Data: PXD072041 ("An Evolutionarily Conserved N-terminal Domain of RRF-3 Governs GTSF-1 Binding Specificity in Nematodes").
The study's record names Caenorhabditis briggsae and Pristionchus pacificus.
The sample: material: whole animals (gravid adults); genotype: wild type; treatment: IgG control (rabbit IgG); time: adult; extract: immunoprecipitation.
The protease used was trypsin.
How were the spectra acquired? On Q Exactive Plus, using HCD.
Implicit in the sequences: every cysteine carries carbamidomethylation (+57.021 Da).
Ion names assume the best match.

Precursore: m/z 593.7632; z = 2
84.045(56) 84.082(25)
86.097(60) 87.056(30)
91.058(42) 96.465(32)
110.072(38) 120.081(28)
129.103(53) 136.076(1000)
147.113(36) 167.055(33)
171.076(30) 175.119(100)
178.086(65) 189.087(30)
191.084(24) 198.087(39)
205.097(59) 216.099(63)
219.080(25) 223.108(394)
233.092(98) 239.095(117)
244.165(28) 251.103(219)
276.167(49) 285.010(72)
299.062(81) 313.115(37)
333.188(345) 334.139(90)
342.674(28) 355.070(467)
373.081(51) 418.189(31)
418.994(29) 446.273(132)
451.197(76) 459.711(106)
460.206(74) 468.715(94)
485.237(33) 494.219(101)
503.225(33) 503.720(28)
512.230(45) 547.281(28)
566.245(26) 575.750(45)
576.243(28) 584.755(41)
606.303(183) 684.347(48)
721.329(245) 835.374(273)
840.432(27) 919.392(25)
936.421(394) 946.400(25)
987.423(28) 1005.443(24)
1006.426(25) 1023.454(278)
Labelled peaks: 175.119 (y1+), 276.167 (y2+), 333.188 (y3+), 446.273 (y4+), 606.303 (y5+), 721.329 (y6+), 835.374 (y7+), 418.189 (y7++), 936.421 (y8+), 468.715 (y8++), 1023.454 (y9+), 512.230 (y9++), 251.103 (b2+), 919.392 (y8-NH3+), 459.711 (y8-H2O++), 460.206 (y8-NH3++), 1005.443 (y9-H2O+), 1006.426 (y9-NH3+), 503.225 (y9-H2O++), 503.720 (y9-NH3++), 233.092 (b2-H2O+), 334.139 (b3-H2O+), 223.108 (a2+), 584.755 (p-H2O++), 171.076 (internal-ST-H2O), 189.087 (internal-ST), 198.087 (internal-TN-H2O), 216.099 (internal-TN), 86.097 (imm L/I), 87.056 (imm N), 136.076 (imm Y)
Top candidate: YSTNDCLGTR
Confidence in the match: firm, 99%
Elemental formula: C47H75N15O19S
Calculated mass: 1185.5084 Da
Explained intensity: 71%
Bond coverage: 9 of 9
Organism: Pristionchus pacificus
Observed mass: 1185.512 Da